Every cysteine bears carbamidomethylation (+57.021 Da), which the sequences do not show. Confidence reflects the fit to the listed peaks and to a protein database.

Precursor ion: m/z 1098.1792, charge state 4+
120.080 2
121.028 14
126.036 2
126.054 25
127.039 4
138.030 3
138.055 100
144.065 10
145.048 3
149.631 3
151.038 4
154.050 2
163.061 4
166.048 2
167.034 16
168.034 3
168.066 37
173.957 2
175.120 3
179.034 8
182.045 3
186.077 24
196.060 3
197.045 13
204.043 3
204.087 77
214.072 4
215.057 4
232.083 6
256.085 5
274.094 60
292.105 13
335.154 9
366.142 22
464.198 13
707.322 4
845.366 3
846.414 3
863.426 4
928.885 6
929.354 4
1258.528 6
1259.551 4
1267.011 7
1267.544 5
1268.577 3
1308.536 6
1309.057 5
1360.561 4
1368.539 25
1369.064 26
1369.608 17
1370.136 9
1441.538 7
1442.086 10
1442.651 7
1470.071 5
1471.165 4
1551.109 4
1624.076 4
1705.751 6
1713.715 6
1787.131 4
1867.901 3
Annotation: none
Proposed peptide: unidentified

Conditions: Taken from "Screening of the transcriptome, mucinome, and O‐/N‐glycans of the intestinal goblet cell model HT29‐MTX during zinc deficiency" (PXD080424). Organism(s): Homo sapiens. The digest was prepared with trypsin. Peptides were fragmented with HCD and the spectra were recorded on Orbitrap Eclipse.